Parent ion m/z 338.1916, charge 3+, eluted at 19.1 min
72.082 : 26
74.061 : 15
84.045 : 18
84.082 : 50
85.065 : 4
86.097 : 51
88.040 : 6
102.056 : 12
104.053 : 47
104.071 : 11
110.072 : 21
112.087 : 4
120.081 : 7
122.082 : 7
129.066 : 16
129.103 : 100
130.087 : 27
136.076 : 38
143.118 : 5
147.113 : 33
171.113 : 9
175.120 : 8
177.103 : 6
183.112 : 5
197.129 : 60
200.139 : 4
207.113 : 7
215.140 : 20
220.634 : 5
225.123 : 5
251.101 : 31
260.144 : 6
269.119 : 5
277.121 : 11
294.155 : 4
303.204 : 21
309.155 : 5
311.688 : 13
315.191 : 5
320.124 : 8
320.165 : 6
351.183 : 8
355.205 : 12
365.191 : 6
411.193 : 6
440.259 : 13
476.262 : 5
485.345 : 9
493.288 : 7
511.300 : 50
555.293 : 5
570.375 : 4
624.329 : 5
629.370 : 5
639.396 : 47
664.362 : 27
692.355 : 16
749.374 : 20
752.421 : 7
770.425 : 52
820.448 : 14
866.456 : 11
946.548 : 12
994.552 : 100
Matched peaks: Imm-V = 72.082, y1(2+) = 74.061, Imm-E-H2O = 84.045, Imm-K-NH3 = 84.082, Imm-L/I = 86.097, a1 = 102.056, Imm-M = 104.053, Imm-H = 110.072, y1-H2O = 129.103, y1-NH3 = 130.087, y1 = 147.113, KA internal = 200.139, a2 = 215.140, y4(2+) = 220.634, b2-H2O = 225.123, MK internal = 260.144, HGV internal = 294.155, y3 = 303.204, y6-NH3(2+) = 311.688, AHGV internal = 365.191, y4 = 440.259, y5 = 511.300, b5-H2O = 555.293, y6 = 639.396, b6-H2O = 692.355, b7-H2O = 749.374, y7 = 770.425, b8 = 866.456
Assignment: EIMKAHGVK
ID confidence: almost certain
Modified residues: none; Chemical formula: C44H77N13O12S; Calculated mass: 1011.5535 Da; Precursor error: -0.6 ppm; Share of listed intensity explained: 59%; Bond coverage: 6 of 8; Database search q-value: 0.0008; Taxon: Homo sapiens; Measured neutral mass: 1011.553 Da; Order not fixed by the main ion series: E1-I2, G7-V8

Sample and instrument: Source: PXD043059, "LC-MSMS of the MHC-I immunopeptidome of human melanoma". The sample is from Homo sapiens. The peptides were measured without protease digestion. The measurements were made on orbitrap.